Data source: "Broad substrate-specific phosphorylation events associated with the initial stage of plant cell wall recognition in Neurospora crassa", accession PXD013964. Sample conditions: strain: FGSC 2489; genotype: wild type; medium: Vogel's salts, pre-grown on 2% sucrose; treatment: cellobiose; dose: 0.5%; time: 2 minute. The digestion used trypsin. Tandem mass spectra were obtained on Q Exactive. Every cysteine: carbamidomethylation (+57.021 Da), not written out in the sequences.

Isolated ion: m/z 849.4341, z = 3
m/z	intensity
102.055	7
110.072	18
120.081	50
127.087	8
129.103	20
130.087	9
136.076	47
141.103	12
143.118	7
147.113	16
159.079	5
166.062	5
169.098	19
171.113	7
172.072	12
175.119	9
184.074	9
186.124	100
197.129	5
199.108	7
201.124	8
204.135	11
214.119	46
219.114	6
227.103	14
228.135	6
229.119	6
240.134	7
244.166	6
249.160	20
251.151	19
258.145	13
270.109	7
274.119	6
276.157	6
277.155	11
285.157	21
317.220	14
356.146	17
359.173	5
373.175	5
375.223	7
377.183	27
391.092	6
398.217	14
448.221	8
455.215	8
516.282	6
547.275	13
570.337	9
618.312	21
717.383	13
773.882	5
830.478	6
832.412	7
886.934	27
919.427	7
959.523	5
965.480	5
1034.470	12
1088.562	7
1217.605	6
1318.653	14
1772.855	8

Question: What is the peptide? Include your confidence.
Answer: NVYLGNLPEEVTEEELREDLGK
Probability correct: 0.90

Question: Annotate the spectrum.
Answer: immonium E (102.055); y1-H2O (129.103); y1-NH3 (130.087); immonium Y (136.076); LG-CO internal (143.118); y1 (147.113); LG internal (171.113); GN internal (172.072); a2 (186.124); PE-CO internal (199.108); VT internal (201.124); y2 (204.135); b2 (214.119); PE internal (227.103); NL internal (228.135); EV internal (229.119); YL-CO internal (249.160); YL internal (277.155); LGN internal (285.157); y3 (317.220); PEE internal (356.146); b3-H2O (359.173); b3 (377.183); YLGN internal (448.221); PEEV internal (455.215); y6 (717.383); y13^2 (773.882); y7 (830.478); y15^2 (886.934); y8 (959.523); y9 (1088.562); y10 (1217.605); y11 (1318.653); y15 (1772.855)

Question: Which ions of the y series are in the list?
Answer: y1, y2, y3, y6, y7, y8, y9, y10, y11, y13 and y15.